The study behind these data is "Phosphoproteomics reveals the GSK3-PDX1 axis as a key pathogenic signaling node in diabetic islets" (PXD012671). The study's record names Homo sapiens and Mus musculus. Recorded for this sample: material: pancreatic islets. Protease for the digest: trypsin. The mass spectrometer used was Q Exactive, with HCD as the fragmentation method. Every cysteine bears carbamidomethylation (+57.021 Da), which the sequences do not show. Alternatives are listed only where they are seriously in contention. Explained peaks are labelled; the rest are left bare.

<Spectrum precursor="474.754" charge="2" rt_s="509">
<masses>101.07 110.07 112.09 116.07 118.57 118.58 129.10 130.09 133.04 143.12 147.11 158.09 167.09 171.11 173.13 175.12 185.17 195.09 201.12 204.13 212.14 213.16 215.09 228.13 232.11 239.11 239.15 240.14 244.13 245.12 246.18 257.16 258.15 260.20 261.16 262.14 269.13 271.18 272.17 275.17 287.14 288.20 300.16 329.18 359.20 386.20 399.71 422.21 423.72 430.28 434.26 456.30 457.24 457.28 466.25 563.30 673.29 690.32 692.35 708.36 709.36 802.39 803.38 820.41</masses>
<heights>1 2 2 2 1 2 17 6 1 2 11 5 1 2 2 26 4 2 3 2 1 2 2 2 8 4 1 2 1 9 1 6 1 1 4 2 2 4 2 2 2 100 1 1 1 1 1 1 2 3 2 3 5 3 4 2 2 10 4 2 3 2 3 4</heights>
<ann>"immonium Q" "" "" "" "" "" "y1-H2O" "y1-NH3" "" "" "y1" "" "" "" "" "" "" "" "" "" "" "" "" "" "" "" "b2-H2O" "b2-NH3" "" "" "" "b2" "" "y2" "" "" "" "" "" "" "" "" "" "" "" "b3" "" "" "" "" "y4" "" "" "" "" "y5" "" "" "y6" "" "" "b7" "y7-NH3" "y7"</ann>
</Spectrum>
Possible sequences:
1. KQEESSLK | 0.99
Molecular formula: C39H69N11O16; Monoisotopic mass: 947.4924 Da; Intensity explained: 20%; Bonds covered: 6 of 7; Taxon: Homo sapiens; Measured neutral mass: 947.493 Da; Order not fixed by the main ion series: none